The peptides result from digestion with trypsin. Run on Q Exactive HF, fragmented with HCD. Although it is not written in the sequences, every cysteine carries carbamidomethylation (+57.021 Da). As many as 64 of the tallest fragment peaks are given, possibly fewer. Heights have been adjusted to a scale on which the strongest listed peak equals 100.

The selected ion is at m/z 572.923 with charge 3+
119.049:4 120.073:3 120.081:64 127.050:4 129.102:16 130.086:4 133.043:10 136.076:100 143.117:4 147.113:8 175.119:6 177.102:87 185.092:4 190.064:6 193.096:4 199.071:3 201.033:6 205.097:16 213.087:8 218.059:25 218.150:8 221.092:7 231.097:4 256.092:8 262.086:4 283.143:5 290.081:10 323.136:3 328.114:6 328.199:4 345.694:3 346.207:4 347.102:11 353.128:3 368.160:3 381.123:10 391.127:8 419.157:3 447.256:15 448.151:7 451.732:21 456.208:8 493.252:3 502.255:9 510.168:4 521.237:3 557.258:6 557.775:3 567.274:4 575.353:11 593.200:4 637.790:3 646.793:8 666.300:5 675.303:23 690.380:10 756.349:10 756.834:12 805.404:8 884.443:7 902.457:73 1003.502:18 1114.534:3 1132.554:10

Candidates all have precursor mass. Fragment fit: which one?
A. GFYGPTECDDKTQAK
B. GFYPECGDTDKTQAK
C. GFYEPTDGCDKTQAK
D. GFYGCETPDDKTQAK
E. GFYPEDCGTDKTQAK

(D)

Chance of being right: 99%
Ion assignments: {"120.081": "F immonium", "129.102": "y1-H2O+", "130.086": "y1-NH3+", "133.043": "C(cam) immonium", "136.076": "Y immonium", "147.113": "y1+", "177.102": "a2+", "185.092": "internal-PD-CO", "190.064": "internal-GC-CO", "193.096": "internal-YG-CO", "205.097": "b2+", "213.087": "internal-PD", "218.059": "internal-GC", "218.150": "y2+", "221.092": "internal-YG", "231.097": "internal-ET", "262.086": "internal-CE-CO", "290.081": "internal-CE", "328.114": "internal-PDD", "328.199": "y3-H2O+", "345.694": "y6++", "346.207": "y3+", "347.102": "internal-GCE", "368.160": "b3+", "381.123": "internal-YGC", "391.127": "internal-CET", "447.256": "y4+", "448.151": "internal-GCET", "451.732": "y8++", "456.208": "internal-PDDK", "493.252": "y9-H2O++", "502.255": "y9++", "510.168": "internal-YGCE", "557.258": "internal-PDDKT", "557.775": "y10-H2O++", "575.353": "y5+", "637.790": "y11-H2O++", "646.793": "y11++", "666.300": "y12-H2O++", "675.303": "y12++", "690.380": "y6+", "756.834": "y13++", "805.404": "y7+", "884.443": "y8-H2O+", "902.457": "y8+", "1003.502": "y9+", "1114.534": "y10-H2O+", "1132.554": "y10+"}